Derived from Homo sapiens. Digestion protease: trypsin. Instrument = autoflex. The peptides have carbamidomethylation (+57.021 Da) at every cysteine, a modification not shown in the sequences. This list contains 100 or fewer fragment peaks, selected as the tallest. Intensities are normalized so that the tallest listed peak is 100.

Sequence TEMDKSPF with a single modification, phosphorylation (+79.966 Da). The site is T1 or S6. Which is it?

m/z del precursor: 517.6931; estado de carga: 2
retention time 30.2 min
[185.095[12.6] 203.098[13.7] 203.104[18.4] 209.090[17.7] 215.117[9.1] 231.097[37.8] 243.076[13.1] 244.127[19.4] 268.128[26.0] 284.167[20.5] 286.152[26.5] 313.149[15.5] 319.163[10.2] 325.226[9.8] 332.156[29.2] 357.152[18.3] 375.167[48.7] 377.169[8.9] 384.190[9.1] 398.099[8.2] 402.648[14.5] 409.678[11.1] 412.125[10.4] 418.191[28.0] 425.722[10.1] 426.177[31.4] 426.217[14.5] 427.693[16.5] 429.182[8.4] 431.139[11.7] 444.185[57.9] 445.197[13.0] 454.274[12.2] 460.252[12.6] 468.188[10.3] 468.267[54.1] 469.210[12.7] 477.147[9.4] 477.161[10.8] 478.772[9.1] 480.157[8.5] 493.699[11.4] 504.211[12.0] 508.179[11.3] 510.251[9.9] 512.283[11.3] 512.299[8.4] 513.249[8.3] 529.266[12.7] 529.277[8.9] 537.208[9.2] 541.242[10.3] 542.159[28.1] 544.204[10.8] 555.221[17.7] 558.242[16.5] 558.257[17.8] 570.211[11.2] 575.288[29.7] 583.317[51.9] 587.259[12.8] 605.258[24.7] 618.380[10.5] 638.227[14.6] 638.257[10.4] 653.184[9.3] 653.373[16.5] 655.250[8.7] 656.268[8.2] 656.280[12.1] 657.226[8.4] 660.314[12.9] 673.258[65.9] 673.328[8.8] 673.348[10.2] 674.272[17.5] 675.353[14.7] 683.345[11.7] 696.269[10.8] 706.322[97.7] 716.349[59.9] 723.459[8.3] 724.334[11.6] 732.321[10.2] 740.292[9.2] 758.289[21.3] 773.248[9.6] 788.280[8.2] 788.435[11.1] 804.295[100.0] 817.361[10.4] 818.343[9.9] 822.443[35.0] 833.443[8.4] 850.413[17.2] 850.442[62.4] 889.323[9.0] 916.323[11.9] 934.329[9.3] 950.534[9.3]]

When tested against b2 at 231.097, y5 at 673.258 and y6 at 804.295, the placement at S6 holds and the placement at T1 does not. The residue carrying it is S6: TEMDKS[Phospho]PF.

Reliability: almost certain
Ions assigned: {"203.104": "a2", "231.097": "b2", "332.156": "y3-H3PO4", "375.167": "internal MDK", "402.648": "y6^2", "412.125": "y3-H2O", "418.191": "y7-H3PO4^2", "460.252": "y4-H3PO4", "477.161": "b4", "504.211": "internal EMDK", "508.179": "internal DKS[Phospho]P", "558.242": "y4", "575.288": "y5-H3PO4", "587.259": "b5-H2O", "605.258": "b5", "655.250": "y5-H2O", "673.258": "y5", "674.272": "b6-H3PO4", "706.322": "y6-H3PO4", "804.295": "y6", "916.323": "y7-NH3"}